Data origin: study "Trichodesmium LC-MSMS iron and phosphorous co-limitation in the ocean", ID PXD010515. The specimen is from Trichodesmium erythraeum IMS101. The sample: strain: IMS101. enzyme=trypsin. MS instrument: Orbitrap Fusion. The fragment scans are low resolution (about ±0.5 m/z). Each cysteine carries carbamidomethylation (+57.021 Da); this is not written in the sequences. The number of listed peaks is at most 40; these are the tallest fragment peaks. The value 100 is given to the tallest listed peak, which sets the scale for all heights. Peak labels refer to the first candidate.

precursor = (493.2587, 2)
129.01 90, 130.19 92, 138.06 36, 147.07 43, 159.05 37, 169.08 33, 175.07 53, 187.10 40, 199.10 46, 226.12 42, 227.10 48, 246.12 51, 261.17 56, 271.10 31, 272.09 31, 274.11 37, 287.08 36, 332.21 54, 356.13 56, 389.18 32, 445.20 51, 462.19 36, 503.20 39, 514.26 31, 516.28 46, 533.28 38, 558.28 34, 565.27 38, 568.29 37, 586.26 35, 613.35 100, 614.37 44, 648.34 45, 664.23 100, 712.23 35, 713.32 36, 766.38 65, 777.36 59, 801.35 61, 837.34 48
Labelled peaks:
mz,ion
147.07,y(1)
261.17,y(2)
332.21,y(3)
445.20,y(4)
516.28,y(5)
613.35,y(6)
226.12,b(2)
356.13,b(3)-NH3
614.37,y(6)+i
First choice: (-17.03)-QNFPALANK
Certainty: firm
Molecular formula: C45H68N12O13 | Monoisotopic mass: 984.5029 Da | Mass error: -0.0 ppm | Matched intensity: 26% | Bond coverage: 7 of 8 | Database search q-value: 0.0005 | Source protein: Aminotransferase, class V (Tery_0185, Q119Z8) | Organism: Trichodesmium erythraeum | Measured neutral mass: 984.503 Da | Stretches of unproven order: Q1-N2